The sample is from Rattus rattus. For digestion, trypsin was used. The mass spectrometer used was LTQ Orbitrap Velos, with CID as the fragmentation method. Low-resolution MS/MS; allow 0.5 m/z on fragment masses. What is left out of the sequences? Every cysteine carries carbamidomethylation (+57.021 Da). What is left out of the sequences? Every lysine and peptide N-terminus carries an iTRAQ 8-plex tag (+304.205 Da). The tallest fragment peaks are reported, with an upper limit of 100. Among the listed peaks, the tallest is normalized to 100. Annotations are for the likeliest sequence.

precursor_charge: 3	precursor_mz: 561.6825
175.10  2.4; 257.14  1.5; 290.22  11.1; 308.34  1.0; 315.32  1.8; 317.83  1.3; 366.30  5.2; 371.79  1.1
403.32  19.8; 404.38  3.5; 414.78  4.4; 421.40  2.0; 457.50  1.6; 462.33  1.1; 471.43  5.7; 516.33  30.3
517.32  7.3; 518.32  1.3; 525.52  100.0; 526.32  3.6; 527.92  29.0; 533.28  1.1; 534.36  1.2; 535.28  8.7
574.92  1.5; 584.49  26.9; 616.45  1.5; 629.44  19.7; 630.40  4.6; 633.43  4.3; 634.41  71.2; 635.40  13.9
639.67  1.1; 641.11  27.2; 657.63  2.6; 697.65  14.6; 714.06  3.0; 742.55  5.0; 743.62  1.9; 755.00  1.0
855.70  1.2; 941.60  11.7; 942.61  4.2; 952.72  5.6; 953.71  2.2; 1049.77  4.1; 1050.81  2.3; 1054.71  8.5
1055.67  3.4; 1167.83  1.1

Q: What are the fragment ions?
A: y1 (175.10), y2 (290.22), y3 (403.32), y4 (516.33), y5 (629.44), y6 (742.55), y7 (855.70), y8 (952.72), y9 (1049.77), y9^2 (525.52), b2 (535.28), b3 (634.41), b4^2 (366.30), b5^2 (414.78), b6 (941.60), b6^2 (471.43), b7 (1054.71), b7^2 (527.92), b8 (1167.83), b8^2 (584.49), b9^2 (641.11), b10^2 (697.65), y3 M+1 (404.38), y5 M+1 (630.40), b3 M+1 (635.40), y6 M+1 (743.62), b6 M+1 (942.61), y8 M+1 (953.71), y9 M+1 (1050.81), b7 M+1 (1055.67)

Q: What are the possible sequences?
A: TEVPPLLLILDR
Est. probability: 0.99
Close rivals: none close

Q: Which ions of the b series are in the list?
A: b2, b3, b4, b5, b6, b7, b8, b9 and b10.

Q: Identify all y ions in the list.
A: y1, y2, y3, y4, y5, y6, y7, y8 and y9.

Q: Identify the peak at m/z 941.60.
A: m/z 941.60 is identified as b6, representing the first 6 residues (TEVPPL), charge 1+.